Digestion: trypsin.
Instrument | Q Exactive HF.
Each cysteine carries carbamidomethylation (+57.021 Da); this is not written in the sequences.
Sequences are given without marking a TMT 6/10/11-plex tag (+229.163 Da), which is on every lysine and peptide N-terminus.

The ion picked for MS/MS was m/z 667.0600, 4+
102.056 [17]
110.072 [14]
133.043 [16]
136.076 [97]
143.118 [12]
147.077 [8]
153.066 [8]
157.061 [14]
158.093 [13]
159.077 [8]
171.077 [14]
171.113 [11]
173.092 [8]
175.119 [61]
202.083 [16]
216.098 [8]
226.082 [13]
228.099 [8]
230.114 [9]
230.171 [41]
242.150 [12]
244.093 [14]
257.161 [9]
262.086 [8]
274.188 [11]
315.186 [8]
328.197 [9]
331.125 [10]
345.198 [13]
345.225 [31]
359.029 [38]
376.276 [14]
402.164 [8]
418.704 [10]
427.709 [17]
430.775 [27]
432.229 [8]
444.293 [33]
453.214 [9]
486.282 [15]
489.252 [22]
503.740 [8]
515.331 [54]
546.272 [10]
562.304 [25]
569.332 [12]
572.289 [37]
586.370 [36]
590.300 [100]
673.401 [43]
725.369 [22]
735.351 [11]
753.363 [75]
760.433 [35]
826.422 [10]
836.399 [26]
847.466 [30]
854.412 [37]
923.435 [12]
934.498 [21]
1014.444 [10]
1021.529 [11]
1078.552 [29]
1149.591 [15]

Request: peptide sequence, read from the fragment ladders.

The neutral mass is 2664.211 Da for the 4+ precursor at m/z 667.0600.

Take water plus a proton (19.018) as the start and read the y series from the C-terminus:
y1 175.119: +156.101 = R
y2 274.188: +99.069 = V
y3 345.225: +71.037 = A
y4 444.293: +99.068 = V
y5 515.331: +71.038 = A
y6 586.370: +71.039 = A
y7 673.401: +87.031 = S
y8 760.433: +87.032 = S
y9 847.466: +87.033 = S
y10 934.498: +87.032 = S
y11 1021.529: +87.031 = S
y12 1078.552: +57.023 = G
y13 1149.591: +71.039 = A
From the final y ion to the full peptide (MH+): 1515.63 = unidentified residues

Starting from a proton (1.007), the b series reads from the N-terminus:
b1 345.198: +344.191 = D with the terminal +229.16
b2 432.229: +87.031 = S
b3 489.252: +57.023 = G
b4 590.300: +101.048 = T
b5 753.363: +163.063 = Y
b6 854.412: +101.049 = T
b7 1014.444: +160.032 = C(+57.02)

Given the precursor mass, the b ion at 1014.444 and the y ion at 1149.591 break bonds that are 502.19 apart: unidentified residues

The steps fix DSGTYTC(502.19 Da)AGSSSSSAAVAVR, where a mass stands for residues that they leave open.

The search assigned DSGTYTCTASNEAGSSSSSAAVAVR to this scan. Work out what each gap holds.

The gap of 502.19 is TASNE, calculated 502.202.
Its calculated mass is 2664.214 Da, and the precursor gives 2664.211.

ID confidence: 0.90
Labelled peaks:
mz,ion
175.12,y1
274.19,y2
345.23,y3
444.29,y4
515.33,y5
586.37,y6
673.40,y7
760.43,y8
847.47,y9
934.50,y10
1021.53,y11
1078.55,y12
1149.59,y13
345.20,b1
432.23,b2
489.25,b3
590.30,b4
753.36,b5
854.41,b6
1014.44,b7
158.09,y1-NH3
257.16,y2-NH3
328.20,y3-NH3
572.29,b4-H2O
735.35,b5-H2O
836.40,b6-H2O
562.30,a4
725.37,a5
826.42,a6
143.12,internal AV-CO
159.08,internal GT
171.11,internal AV
173.09,internal TA
202.08,internal SN
216.10,internal AGS
226.08,internal NE-H2O
230.11,internal SAA
242.15,internal AAV
244.09,internal NE
262.09,internal TC
331.13,internal SNE
402.16,internal ASNE
102.06,imm E
133.04,imm C(cam)
136.08,imm Y
230.17,whole tag